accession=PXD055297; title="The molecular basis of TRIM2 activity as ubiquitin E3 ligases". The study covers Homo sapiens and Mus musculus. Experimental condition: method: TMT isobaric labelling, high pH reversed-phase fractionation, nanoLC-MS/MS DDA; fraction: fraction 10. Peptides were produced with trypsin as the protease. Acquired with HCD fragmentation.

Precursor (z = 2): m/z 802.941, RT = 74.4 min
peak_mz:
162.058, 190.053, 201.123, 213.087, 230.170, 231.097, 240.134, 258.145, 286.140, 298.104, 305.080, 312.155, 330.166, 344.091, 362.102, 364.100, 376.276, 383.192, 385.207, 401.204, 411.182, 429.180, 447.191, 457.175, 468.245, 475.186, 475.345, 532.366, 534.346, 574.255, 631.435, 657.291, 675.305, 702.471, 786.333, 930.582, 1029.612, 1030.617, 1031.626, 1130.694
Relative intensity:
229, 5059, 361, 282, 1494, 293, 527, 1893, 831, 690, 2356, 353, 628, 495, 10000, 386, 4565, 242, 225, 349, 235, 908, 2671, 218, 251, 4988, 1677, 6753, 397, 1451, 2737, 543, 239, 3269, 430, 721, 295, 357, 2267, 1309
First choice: (ac)-M(ox)DGIVTEVAVGVK(tmt) (confident)
PTMs: acetylation on the N-terminus, oxidation on M1 and a TMT 6/10/11-plex tag on K13 | Chemical formula: C67[13C]4H122N15[15N]O23S | Backbone bonds with an ion: 11 of 12 | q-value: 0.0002 | Observed mass: 1603.867 Da
Peaks accounted for:
mz,ion
162.058,a1
190.053,b1
201.123,VT internal
213.087,TE-18 internal
230.170,cleaved tag
231.097,TE internal
286.140,DGI internal
298.104,b3-64
305.080,b2
312.155,VTE-18 internal
330.166,VTE internal
344.091,b3-18
362.102,b3
376.276,y1
385.207,DGIV internal
401.204,TEVA internal
447.191,a4
457.175,b4-18
475.186,b4
475.345,y2
532.366,y3
574.255,b5
631.435,y4
657.291,b6-18
675.305,b6
702.471,y5
786.333,b7-18
930.582,y7
1031.626,y8
1130.694,y9